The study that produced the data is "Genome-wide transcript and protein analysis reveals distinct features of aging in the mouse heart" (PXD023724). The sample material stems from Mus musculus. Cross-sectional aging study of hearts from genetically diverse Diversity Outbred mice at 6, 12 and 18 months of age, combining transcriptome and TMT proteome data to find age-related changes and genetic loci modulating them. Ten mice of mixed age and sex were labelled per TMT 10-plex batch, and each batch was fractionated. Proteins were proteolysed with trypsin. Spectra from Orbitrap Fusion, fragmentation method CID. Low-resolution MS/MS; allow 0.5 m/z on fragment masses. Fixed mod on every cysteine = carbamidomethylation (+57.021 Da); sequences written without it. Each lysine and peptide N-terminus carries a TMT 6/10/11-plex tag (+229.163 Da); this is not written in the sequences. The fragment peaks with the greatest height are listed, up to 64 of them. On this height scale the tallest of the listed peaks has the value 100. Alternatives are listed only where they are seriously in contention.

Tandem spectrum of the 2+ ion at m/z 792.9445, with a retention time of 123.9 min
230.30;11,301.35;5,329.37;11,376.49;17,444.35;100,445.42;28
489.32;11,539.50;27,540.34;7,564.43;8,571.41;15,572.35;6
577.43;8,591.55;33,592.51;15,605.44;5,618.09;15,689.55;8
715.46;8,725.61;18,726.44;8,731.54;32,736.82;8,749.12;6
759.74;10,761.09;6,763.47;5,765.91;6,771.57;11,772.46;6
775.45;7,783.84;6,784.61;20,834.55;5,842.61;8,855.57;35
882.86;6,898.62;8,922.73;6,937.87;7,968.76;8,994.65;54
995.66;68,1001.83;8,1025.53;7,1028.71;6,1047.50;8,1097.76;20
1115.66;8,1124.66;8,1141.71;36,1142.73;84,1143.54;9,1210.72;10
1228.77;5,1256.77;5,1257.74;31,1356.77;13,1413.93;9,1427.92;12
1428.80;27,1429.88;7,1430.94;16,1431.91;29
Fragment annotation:
a1+	301.35
b1+	329.37
y1+	376.49
b2+	444.35
b2+ iso1	445.42
y2+	539.50
y2+ iso1	540.34
y7++	571.41
b3+	591.55
b3+ iso1	592.51
y3+	725.61
y3+ iso1	726.44
a5+	731.54
b6-H2O+	842.61
y6+	994.65
b7-H2O+	1028.71
y7-NH3+	1124.66
y7+	1141.71
y8+	1256.77
Candidate: VDFPATWYK 0.99
Formula: C72[13C]8H115N13[15N]2O18 | Calculated monoisotopic mass: 1583.8754 Da | Matched intensity: 41% | Protein match: Obscurin-like protein 1 (Obsl1, D3YYU8) | Location: 743-751 | Organism: Mus musculus | Residues the ladder does not order: P4-T6